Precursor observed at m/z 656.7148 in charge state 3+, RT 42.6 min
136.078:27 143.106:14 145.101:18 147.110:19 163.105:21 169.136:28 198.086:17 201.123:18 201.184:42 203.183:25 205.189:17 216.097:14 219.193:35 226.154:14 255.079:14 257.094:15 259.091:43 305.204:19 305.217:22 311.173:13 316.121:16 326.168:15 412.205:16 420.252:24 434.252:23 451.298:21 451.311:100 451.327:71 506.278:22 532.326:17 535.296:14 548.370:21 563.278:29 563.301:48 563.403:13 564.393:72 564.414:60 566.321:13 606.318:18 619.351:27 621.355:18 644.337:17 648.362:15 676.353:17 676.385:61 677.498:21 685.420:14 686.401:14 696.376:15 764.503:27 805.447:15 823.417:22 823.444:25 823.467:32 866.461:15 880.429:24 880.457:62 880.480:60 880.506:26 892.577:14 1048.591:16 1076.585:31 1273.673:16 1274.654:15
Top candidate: [+304.2054]-EEIFGPVQSILK[+304.2054]
Estimated probability: 99%
Could also be: none close
Chemical formula: C77[13C]14H150N20[15N]2O25 | Calculated mass: 1967.1553 Da | Error: -16.6 ppm | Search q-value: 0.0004 | Measured neutral mass: 1967.123 Da
Assignments:
434.252: b1
451.311: y1
535.296: a2
563.301: b2
564.393: y2
676.385: b3
677.498: y3
764.503: y4
805.447: b4-H2O
823.444: b4
880.480: b5
892.577: y5
1048.591: a7
1076.585: b7
1273.673: b9-H2O
1274.654: b9-NH3

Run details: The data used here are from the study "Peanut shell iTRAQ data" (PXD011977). Sample species: Arachis hypogaea. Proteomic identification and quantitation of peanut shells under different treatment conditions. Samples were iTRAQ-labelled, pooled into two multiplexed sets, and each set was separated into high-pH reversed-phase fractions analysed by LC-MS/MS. Sample conditions: run type: fraction series; material: shell; extract: high-pH reversed-phase peptide fraction; itraq channels: mixed treatment conditions. The peptides result from digestion with trypsin. What were the spectra measured on? TripleTOF 5600.